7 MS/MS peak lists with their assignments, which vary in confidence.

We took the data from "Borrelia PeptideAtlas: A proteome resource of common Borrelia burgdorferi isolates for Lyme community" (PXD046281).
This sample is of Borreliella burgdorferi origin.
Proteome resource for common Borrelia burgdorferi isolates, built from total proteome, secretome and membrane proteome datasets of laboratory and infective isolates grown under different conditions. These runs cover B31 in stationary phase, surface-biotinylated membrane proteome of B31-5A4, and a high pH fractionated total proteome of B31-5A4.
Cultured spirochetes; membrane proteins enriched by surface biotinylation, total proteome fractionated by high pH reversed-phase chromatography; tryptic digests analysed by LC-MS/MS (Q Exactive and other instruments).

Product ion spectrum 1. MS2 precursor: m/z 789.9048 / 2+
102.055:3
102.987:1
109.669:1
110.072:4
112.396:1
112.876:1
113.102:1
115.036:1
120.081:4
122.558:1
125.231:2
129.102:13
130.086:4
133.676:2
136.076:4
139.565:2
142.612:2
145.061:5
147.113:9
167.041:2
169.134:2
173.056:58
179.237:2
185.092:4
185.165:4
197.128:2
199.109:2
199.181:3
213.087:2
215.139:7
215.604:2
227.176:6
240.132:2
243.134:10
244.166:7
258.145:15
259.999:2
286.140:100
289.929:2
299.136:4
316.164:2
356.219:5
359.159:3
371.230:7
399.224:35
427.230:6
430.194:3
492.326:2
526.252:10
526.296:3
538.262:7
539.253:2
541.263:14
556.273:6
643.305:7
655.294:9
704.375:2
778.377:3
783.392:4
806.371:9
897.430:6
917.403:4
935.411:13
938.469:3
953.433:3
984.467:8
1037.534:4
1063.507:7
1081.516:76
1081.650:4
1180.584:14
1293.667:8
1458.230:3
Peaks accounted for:
y1: 147.113
y4: 526.252
y5: 655.294
y6: 783.392
y7: 897.430
y8: 984.467
y9: 1081.516
y9^2: 541.263
y10: 1180.584
y11: 1293.667
y1-H2O: 129.102
y1-NH3: 130.086
y2-H2O: 258.145
y9-H2O: 1063.507
int PSN: 299.136
int PSNK: 427.230
int PSNKE: 556.273
int PSNKES: 643.305
imm E: 102.055
imm Y: 136.076
Best match: (ac)-EIIVPSNKESYEK with an M+1 precursor
Confidence: confident
Calculated mass: 1576.7985 Da; Share of listed intensity explained: 38%; Backbone bonds with an ion: 9 of 12

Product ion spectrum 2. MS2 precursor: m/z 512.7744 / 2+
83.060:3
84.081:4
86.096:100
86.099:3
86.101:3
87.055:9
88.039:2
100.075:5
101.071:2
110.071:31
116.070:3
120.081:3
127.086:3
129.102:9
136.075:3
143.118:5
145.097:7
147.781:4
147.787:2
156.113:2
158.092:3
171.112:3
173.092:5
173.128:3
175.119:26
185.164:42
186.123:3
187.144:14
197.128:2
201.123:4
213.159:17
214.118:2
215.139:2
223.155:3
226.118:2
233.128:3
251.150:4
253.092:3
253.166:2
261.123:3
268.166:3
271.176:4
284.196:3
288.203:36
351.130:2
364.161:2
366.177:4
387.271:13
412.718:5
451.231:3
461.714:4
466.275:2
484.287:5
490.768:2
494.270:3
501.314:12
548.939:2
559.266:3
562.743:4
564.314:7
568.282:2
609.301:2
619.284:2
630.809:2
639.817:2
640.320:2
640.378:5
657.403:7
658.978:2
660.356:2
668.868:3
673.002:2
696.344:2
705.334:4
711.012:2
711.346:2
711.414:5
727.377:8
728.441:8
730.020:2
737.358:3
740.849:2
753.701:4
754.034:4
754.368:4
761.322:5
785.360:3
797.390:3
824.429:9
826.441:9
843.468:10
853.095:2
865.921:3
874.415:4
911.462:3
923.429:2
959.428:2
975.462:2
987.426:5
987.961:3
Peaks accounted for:
y1: 175.119
y2: 288.203
y3: 387.271
y4: 501.314
y6: 657.403
y7: 728.441
y8: 843.468
y1-NH3: 158.092
y2-NH3: 271.176
y4-NH3: 484.287
y6-NH3: 640.378
y7-NH3: 711.414
y8-NH3: 826.441
int VI-CO: 185.164
int VN-CO: 186.123
int VI: 213.159
int VN: 214.118
imm L/I: 86.096
imm N: 87.055
imm D: 88.039
imm H: 110.071
Best match: (ac)-HDAGVNVIR with an M+2 precursor
Confidence: confident
Calculated mass: 1021.5305 Da; Share of listed intensity explained: 57%; Backbone bonds with an ion: 7 of 8

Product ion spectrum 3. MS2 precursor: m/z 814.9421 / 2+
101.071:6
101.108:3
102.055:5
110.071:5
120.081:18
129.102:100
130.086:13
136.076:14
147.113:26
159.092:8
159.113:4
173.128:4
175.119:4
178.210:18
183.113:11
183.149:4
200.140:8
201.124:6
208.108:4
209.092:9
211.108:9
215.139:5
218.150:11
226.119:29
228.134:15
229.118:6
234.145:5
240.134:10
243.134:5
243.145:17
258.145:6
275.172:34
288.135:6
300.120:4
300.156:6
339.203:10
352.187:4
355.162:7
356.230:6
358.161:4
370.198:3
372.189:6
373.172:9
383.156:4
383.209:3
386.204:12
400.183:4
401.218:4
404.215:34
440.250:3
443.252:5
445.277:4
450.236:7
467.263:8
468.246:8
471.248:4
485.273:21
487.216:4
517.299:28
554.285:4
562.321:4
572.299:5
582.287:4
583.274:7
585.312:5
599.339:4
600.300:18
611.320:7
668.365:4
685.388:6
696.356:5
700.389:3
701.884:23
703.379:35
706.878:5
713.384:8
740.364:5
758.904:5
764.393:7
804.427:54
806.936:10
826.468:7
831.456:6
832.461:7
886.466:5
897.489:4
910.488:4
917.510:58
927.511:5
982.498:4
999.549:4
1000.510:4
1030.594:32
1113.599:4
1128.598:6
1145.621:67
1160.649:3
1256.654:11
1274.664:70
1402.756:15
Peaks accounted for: no ion series assigned
Best match: unknown

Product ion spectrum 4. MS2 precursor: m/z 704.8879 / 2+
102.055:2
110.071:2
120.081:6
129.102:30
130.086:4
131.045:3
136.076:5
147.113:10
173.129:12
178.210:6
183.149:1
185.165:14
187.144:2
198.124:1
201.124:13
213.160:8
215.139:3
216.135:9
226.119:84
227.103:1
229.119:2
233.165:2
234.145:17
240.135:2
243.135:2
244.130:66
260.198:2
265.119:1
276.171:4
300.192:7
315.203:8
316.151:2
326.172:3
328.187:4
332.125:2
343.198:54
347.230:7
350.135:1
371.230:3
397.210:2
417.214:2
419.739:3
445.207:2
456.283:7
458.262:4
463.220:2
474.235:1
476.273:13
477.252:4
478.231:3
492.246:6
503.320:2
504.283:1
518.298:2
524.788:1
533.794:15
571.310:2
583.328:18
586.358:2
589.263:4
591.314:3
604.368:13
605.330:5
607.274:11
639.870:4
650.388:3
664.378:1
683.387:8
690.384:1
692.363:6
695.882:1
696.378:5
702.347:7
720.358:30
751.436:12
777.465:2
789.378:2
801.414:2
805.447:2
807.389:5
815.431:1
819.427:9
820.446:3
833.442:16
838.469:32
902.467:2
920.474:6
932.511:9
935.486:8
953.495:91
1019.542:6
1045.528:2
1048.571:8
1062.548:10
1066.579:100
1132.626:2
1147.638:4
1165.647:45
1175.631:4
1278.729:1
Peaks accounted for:
y1: 147.113
y2: 234.145
y3: 347.230
y4: 476.273
y5: 604.368
y6: 751.436
y7: 838.469
y7^2: 419.739
y8: 953.495
y8^2: 477.252
y9: 1066.579
y9^2: 533.794
y10: 1165.647
y10^2: 583.328
y11: 1278.729
y11^2: 639.870
b2: 243.135
b8: 932.511
y1-H2O: 129.102
y1-NH3: 130.086
y2-H2O: 216.135
y4-H2O: 458.262
y5-H2O: 586.358
y8-H2O: 935.486
y9-H2O: 1048.571
y9-H2O^2: 524.788
y10-H2O: 1147.638
a1: 102.055
a2: 215.139
prec-NH3^2: 695.882
int IS-CO: 173.129
int IV-CO: 185.165
int IS: 201.124
int IV: 213.160
int ID: 229.119
int FK: 276.171
int IDS: 316.151
int VID: 328.187
int DSF-H2O: 332.125
int DSF: 350.135
int KEI: 371.230
int IDSF: 463.220
int DSFK: 478.231
int SFKE: 492.246
int FKEI: 518.298
imm F: 120.081
prec-NH3^2 M+1: 696.378
Best match: (ac)-SIVIDSFKEISK with an M+1 precursor
Confidence: probable
Calculated mass: 1406.7657 Da; Share of listed intensity explained: 57%; Backbone bonds with an ion: 11 of 11

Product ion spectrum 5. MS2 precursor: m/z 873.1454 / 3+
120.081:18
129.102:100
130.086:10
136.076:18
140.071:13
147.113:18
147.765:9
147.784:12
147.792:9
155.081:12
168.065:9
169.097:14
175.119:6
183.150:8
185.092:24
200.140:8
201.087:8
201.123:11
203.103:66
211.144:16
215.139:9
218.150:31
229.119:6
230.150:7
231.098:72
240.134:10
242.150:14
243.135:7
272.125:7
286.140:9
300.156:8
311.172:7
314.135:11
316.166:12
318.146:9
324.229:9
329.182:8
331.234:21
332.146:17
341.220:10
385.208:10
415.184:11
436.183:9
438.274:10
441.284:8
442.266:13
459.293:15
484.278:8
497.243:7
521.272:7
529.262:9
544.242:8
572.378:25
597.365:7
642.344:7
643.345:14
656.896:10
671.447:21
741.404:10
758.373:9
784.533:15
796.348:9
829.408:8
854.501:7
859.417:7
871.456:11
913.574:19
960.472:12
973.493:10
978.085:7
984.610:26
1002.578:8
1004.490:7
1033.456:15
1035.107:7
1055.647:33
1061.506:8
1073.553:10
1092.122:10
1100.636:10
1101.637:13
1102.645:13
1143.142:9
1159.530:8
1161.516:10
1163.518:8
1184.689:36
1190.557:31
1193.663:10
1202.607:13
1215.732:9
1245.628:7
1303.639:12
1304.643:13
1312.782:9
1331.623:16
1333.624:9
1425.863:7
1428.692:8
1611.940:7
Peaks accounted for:
y1: 147.113
y2: 218.150
y3: 331.234
y4: 459.293
y4^2: 230.150
y5: 572.378
y6: 671.447
y7: 784.533
y8: 913.574
y9: 984.610
y10: 1055.647
y11: 1184.689
y12: 1312.782
y12^2: 656.896
y13: 1425.863
y15: 1611.940
y19^2: 1035.107
y20^2: 1092.122
b2: 231.098
b3: 332.146
b9: 1004.490
b11: 1190.557
b12: 1303.639
y1-H2O: 129.102
y1-NH3: 130.086
y2-H2O: 200.140
y2-NH3: 201.123
y4-H2O: 441.284
y4-NH3: 442.266
y16-NH3^2: 854.501
b3-H2O: 314.135
b4-H2O: 415.184
b10-H2O^2: 529.262
a2: 203.103
int EA: 201.087
int EL-CO: 215.139
int DI: 229.119
int LQ: 242.150
int EL: 243.135
int EAA: 272.125
int LAD: 300.156
int KEA-H2O: 311.172
int KEA: 329.182
int VLQ: 341.220
int AAEL: 385.208
b12 M+1: 1304.643
Best match: TETTNN(deam)TKLADIKEAAELVLQIAK with an M+2 precursor
Confidence: likely
Could also be: TETTN(deam)NTKLADIKEAAELVLQIAK with an M+2 precursor - unlikely

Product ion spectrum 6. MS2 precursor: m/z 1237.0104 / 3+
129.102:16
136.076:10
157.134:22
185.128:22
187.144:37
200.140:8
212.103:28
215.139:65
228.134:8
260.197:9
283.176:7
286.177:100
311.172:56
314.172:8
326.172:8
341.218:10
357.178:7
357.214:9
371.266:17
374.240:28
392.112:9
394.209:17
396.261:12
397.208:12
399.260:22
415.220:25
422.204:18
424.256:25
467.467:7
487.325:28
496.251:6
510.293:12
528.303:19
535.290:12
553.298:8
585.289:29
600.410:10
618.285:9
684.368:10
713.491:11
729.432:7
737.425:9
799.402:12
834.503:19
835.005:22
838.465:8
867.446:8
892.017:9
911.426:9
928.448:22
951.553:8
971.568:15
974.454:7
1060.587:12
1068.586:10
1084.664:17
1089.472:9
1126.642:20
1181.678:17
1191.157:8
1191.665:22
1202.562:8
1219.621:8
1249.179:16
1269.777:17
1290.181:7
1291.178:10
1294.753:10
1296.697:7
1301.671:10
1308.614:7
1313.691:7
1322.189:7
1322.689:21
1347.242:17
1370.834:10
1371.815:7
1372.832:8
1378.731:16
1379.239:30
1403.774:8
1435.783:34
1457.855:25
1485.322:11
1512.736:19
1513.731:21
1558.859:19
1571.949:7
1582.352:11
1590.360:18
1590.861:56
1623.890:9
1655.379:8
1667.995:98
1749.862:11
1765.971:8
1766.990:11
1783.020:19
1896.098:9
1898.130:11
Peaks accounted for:
y2: 260.197
y3: 374.240
y4: 487.325
y5: 600.410
y6: 713.491
y8: 971.568
y9: 1084.664
y11: 1269.777
y12: 1370.834
y13: 1457.855
y13^2: 729.432
y15: 1667.995
y15^2: 834.503
y16: 1783.020
y16^2: 892.017
y17: 1896.098
y21^2: 1126.642
y22^2: 1191.157
y24^2: 1322.189
y25^2: 1378.731
y29^2: 1590.360
b2: 215.139
b3: 286.177
b4: 399.260
b5: 528.303
b8: 838.465
b9: 951.553
y1-H2O: 129.102
y3-NH3: 357.214
y24-CH4SO^2: 1290.181
y24-NH3^2: 1313.691
b5-H2O: 510.293
a2: 187.144
a4: 371.266
int LA-CO: 157.134
int LA: 185.128
int IN-CO: 200.140
int PN: 212.103
int IN: 228.134
int PNV: 311.172
int AIE: 314.172
int LDP: 326.172
int IIN: 341.218
int PTSA: 357.178
int M(ox)DE: 392.112
int ALDP: 397.208
int PNVI: 424.256
int PTSALD: 585.289
int PNVILM(ox): 684.368
y15^2 M+1: 835.005
y22^2 M+1: 1191.665
y24^2 M+1: 1322.689
y12 M+1: 1371.815
y12 M+2: 1372.832
y25^2 M+1: 1379.239
y29^2 M+1: 1590.861
Best match: TLAIEPNVILM(ox)DEPTSALDPISTGKIEELIINLK with an M+2 precursor
Confidence: confident
Calculated mass: 3706.0002 Da; Share of listed intensity explained: 69%; Backbone bonds with an ion: 22 of 33

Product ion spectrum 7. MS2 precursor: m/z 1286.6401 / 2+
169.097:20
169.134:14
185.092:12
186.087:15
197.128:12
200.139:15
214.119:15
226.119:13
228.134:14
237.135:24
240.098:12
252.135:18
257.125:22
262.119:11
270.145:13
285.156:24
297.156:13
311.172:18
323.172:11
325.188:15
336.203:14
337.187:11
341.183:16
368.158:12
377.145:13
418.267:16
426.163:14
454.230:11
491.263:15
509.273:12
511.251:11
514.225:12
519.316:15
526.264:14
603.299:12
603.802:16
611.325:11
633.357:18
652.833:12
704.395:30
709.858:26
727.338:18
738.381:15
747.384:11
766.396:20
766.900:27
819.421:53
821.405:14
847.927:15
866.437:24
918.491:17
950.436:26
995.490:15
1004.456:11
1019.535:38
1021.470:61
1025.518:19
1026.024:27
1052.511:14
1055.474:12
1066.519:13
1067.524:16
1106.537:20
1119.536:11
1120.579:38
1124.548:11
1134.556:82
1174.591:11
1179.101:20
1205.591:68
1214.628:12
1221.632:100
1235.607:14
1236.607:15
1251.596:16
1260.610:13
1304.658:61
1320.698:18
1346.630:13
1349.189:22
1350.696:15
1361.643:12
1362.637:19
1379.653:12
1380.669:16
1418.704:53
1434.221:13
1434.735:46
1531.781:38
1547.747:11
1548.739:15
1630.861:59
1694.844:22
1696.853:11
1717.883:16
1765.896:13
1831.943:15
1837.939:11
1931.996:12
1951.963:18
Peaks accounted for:
y4: 418.267
y5: 519.316
y6: 633.357
y7: 704.395
y8: 819.421
y9: 918.491
y10: 1019.535
y11: 1120.579
y12: 1221.632
y13: 1320.698
y14: 1434.735
y16: 1630.861
y17: 1717.883
y18: 1831.943
y24^2: 1179.101
y25^2: 1214.628
b13: 1251.596
y2-H2O: 200.139
b11-NH3: 1021.470
b12-H2O: 1119.536
int GGV: 214.119
int PVN: 311.172
int PSQGGV: 526.264
Best match: (ac)-TAPSQGGVNSPVNVTTTVDANTSLAK with an M+1 precursor
Confidence: likely
Could also be: (ac)-TAPSQGGVN(deam)SPVNVTTTVDANTSLAK - unlikely; (ac)-TAPSQ(deam)GGVNSPVNVTTTVDANTSLAK - unlikely